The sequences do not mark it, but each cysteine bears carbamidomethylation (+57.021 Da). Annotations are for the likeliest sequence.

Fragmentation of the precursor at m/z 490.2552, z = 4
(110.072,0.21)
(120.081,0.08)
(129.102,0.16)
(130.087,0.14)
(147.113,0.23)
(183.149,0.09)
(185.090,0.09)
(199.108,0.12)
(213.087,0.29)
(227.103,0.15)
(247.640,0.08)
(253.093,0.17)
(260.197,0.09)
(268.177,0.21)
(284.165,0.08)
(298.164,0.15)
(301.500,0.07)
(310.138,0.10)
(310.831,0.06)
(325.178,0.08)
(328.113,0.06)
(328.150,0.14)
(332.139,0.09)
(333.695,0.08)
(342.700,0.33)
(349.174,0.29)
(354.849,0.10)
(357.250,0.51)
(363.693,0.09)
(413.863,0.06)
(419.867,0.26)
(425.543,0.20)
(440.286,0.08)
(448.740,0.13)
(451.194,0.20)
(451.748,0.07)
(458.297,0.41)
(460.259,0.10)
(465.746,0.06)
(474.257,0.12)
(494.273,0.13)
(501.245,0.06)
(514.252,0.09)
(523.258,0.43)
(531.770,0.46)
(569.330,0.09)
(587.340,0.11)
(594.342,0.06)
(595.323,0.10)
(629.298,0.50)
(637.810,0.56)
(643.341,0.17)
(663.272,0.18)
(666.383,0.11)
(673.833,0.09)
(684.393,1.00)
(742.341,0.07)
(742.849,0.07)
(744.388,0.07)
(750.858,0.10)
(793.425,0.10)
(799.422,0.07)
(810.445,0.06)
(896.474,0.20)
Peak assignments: 147.113 (y1 +K) | 260.197 (y2 +L) | 357.250 (y3 +P) | 458.297 (y4 +T) | 587.340 (y5 +E) | 684.393 (y6 +P) | 342.700 (y6²⁺) | 799.422 (y7 +D) | 896.474 (y8 +P) | 448.740 (y8²⁺) | 673.833 (y12²⁺) | 810.445 (b7) | 474.257 (b8²⁺ +H) | 531.770 (b9²⁺ +D) | 354.849 (b9³⁺) | 637.810 (b11²⁺ +PD) | 425.543 (b11³⁺) | 750.858 (b13²⁺ +PE) | 129.102 (y1-H2O) | 130.087 (y1-NH3) | 440.286 (y4-H2O) | 569.330 (y5-H2O) | 666.383 (y6-H2O) | 333.695 (y6-H2O²⁺) | 268.177 (b2-NH3) | 494.273 (b4-NH3) | 247.640 (b4-NH3²⁺) | 594.342 (b5-H2O) | 595.323 (b5-NH3) | 298.164 (b5-NH3²⁺) | 793.425 (b7-NH3) | 465.746 (b8-NH3²⁺) | 523.258 (b9-NH3²⁺) | 629.298 (b11-NH3²⁺) | 742.341 (b13-NH3²⁺) | 185.090 (int DP-CO) | 199.108 (int TP) | 213.087 (int DP) | 227.103 (int PE) | 253.093 (int HD) | 310.138 (int PDP) | 328.113 (int DPD) | 328.150 (int PET) | 451.194 (int PTHD) | 663.272 (int PTHDPD) | 110.072 (imm H) | 742.849 (b13-NH3²⁺ M+1)
Suggested sequence: KRPETPTHDPDPETPLK - 0.99
Precursor error: +0.6 ppm | Backbone bonds with an ion: 11 of 16 | Taxon: Homo sapiens | Observed mass: 1956.992 Da | Order taken from the database: K1-T5, P6-T7

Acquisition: The sample derives from Homo sapiens. Fragmentation technique: HCD.